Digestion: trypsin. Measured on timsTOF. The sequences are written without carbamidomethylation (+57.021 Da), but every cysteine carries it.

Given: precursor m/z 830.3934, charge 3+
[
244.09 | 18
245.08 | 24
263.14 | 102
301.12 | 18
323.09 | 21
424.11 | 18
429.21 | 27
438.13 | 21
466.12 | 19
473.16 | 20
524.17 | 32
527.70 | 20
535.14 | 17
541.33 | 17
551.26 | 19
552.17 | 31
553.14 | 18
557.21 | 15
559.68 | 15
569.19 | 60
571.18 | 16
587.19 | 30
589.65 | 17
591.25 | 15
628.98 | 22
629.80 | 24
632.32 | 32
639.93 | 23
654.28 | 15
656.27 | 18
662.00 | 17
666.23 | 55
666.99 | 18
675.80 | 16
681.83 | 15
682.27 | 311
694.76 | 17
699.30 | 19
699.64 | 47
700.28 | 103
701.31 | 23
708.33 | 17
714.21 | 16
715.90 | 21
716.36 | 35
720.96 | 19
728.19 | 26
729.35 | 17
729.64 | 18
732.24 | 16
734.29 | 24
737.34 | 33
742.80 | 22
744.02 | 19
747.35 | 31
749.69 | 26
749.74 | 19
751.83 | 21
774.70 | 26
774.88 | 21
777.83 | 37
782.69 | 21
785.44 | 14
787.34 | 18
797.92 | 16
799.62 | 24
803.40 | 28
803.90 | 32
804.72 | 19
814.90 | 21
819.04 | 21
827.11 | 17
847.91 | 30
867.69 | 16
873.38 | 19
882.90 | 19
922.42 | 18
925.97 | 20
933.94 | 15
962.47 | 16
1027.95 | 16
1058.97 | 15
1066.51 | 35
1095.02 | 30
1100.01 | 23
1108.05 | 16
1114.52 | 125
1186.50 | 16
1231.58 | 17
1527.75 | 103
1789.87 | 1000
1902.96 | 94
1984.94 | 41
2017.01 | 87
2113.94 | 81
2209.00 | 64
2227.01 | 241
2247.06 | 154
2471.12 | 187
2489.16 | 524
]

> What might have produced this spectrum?
1. ENGGDNLPSPTGSGDRPLPDHIPF (prob. 0.99)

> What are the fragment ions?
244.09 (b2) | 263.14 (y2) | 301.12 (b3) | 473.16 (b5) | 569.19 (b6-H2O) | 587.19 (b6) | 632.32 (y11 2+) | 682.27 (b7-H2O) | 700.28 (b7) | 777.83 (b16 2+) | 803.40 (y15 2+) | 803.90 (y15 2+ isotope) | 882.90 (b18 2+) | 922.42 (b19-H2O 2+) | 1066.51 (y20 2+) | 1095.02 (y21 2+) | 1114.52 (y22-H2O 2+) | 1789.87 (y17) | 1902.96 (y18) | 2017.01 (y19) | 2113.94 (b21) | 2209.00 (b22-H2O) | 2227.01 (b22) | 2489.16 (prec)

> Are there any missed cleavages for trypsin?
Zero.

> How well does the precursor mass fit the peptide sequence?
Using the theoretical m/z of 830.3946, one obtains an error of -1.4 ppm.

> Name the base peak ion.
The signal at m/z 1789.87 is annotated y17: the last 17 residues (PSPTGSGDRPLPDHIPF), charge 1+.

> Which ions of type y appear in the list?
y2, y11, y15, y17, y18, y19, y20 and y21.